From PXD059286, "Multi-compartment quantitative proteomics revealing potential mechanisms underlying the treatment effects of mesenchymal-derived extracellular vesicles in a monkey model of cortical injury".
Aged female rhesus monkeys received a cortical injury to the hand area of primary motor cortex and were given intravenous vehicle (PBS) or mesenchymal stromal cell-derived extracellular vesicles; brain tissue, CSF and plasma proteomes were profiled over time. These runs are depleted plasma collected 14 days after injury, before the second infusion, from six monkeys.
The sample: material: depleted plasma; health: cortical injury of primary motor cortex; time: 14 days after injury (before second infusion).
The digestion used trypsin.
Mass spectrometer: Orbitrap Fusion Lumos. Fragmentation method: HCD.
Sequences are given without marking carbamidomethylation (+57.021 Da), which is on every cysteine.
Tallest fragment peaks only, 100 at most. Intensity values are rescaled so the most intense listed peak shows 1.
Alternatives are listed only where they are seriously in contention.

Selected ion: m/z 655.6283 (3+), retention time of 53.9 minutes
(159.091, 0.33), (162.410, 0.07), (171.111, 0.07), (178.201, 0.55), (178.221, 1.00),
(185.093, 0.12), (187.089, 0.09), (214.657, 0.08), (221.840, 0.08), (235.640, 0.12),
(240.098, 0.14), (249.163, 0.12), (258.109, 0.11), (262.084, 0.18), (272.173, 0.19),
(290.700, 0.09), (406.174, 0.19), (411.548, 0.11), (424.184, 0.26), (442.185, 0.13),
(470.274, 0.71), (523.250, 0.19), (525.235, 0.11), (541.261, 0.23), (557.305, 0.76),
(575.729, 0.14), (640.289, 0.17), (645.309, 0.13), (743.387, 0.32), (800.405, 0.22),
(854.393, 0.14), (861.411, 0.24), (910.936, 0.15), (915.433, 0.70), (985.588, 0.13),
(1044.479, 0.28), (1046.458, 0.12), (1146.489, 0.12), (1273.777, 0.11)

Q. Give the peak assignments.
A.
y2	272.173
y4	470.274
y4++	235.640
y5	557.305
y6	743.387
y7	800.405
y8	915.433
y9	1044.479
y15++	854.393
b2	258.109
b2-H2O	240.098
b5-H2O	541.261
int. SP	185.093
int. TC	262.084
imm. W	159.091

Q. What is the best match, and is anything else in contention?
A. EQTTVTCTEN[Deamidated]GWSPTPR, 99%

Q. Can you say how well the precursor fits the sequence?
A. +2.5 ppm, based on a calculated m/z of 655.6267.